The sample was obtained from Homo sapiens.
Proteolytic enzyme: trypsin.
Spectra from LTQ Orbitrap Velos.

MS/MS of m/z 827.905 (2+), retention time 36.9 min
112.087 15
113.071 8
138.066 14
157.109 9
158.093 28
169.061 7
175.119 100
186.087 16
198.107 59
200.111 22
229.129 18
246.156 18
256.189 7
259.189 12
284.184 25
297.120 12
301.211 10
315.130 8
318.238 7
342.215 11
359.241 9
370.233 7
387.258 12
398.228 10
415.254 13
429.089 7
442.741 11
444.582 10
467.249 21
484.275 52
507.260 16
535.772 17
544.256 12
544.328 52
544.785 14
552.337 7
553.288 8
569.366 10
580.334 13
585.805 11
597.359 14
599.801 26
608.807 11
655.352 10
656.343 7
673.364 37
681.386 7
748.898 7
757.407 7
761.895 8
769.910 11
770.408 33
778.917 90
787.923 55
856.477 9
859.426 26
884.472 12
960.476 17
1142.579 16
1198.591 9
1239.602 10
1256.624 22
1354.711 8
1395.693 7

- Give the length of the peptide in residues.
  Length: 13 residues.

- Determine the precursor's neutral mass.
  The value is 1653.795 Da, the product of (m/z − 1.00728) and 2.

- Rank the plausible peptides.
  (+144.10)-RNS(+79.97)LTGEEGQLAR
Estimated confidence: 95%

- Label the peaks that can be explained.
  112.087 → immonium R-NH3
157.109 → y1-H2O+
158.093 → y1-NH3+
175.119 → y1+
186.087 → int GQ
229.129 → y2-NH3+
246.156 → y2+
297.120 → int EGQ-H2O
301.211 → b1+
315.130 → int EGQ
342.215 → y3-NH3+
359.241 → y3+
387.258 → a2+
398.228 → b2-NH3+
415.254 → b2+
442.741 → b7-H3PO4++
484.275 → b3-H3PO4+
507.260 → b8-H3PO4++
535.772 → b9-H3PO4++
597.359 → b4-H3PO4+
599.801 → b10-H3PO4++
655.352 → y6-H2O+
656.343 → y6-NH3+
673.364 → y6+
778.917 → precursor-H3PO4++
859.426 → y8+
884.472 → b7-H3PO4+
960.476 → y9+
1142.579 → y11-H3PO4+
1198.591 → b10-H3PO4+
1256.624 → y12-H3PO4+

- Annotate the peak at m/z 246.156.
  Ion y2+ is the peak at m/z 246.156: the last 2 residues (AR), charge 1+.

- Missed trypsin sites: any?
  1 altogether: after R1.

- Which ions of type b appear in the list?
  b1 and b2.

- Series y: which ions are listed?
  y1, y2, y3, y6, y8 and y9.